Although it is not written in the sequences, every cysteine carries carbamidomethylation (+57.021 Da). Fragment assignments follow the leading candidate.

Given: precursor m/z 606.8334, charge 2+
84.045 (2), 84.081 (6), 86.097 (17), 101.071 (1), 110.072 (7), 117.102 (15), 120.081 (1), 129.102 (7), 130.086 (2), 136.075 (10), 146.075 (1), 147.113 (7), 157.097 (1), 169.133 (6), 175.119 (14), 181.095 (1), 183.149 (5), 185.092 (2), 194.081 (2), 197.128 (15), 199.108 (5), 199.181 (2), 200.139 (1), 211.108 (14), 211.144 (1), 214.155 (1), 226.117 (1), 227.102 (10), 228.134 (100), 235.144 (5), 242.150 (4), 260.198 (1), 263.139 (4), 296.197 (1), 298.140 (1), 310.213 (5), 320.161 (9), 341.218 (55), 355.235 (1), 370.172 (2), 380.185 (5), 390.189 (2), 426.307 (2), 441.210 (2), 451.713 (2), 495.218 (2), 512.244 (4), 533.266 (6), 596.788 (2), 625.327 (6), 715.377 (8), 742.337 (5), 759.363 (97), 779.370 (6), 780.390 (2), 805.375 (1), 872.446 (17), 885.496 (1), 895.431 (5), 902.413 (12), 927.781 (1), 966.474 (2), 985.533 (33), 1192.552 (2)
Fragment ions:
175.12	y1
533.27	y4
759.36	y6
380.19	y6(2+)
872.45	y7
985.53	y8
228.13	b2
341.22	b3
742.34	y6-17
211.11	b2-17
200.14	a2
183.15	int(IP-28)
199.11	int(PE-28)
211.14	int(IP)
214.16	int(QL-28)
227.10	int(PE)
242.15	int(QL)
355.24	int(QLI)
84.05	imm(E-18)
86.10	imm(L/I)
101.07	imm(Q)
Rank 1: VQLIPETQER (prob. 99%)
PTMs: none; Chemical formula: C52H89N15O18; Theoretical neutral mass: 1211.6510 Da; Bond coverage: 5 of 9; Protein: Riboflavin synthase (ribE, Q1D348); Organism: Myxococcus xanthus

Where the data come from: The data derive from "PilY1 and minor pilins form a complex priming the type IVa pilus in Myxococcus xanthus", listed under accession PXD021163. Origin (species): Myxococcus xanthus DK 1622. The sample: strain: DK1622 derivative. Protease for the digest: trypsin. Note that the instrument was Q Exactive.